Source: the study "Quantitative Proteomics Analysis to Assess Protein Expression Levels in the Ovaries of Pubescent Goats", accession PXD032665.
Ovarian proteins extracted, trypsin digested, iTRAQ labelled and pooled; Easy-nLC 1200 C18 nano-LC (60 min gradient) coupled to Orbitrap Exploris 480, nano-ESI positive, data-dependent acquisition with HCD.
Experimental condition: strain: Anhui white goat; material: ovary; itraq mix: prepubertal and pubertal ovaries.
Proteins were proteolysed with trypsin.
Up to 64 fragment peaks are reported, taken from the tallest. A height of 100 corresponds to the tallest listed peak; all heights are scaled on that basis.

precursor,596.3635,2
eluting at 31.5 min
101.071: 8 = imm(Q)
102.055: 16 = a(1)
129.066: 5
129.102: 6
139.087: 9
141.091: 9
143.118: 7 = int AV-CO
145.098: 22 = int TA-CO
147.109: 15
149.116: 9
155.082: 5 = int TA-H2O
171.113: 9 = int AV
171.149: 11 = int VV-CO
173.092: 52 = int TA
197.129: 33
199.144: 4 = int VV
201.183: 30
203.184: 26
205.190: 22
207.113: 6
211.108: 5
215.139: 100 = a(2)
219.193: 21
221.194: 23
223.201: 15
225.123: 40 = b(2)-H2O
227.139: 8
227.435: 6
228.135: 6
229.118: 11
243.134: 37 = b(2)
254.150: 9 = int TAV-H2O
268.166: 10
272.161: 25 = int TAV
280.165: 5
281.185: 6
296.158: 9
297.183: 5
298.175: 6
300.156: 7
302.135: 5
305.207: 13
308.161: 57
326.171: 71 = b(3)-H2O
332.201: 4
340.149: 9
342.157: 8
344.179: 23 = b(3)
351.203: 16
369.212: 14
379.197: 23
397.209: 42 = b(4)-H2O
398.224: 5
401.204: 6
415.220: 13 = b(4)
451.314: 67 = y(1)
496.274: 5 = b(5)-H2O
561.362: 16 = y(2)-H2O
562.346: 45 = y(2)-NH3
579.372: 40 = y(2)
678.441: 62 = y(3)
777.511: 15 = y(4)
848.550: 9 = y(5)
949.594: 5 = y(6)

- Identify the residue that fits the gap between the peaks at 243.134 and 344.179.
  Taking the difference yields 101.045, in agreement with threonine (T), residue mass 101.048.

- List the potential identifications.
  ELTAVVQK[iTRAQ8plex] [99%]

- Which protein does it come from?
  Small ribosomal subunit protein uS3 (RPS3, A0A452EBJ3), residues 68 to 75; the same sequence is also encoded elsewhere (other genes: 1).

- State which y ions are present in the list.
  y1, y2, y3, y4, y5 and y6.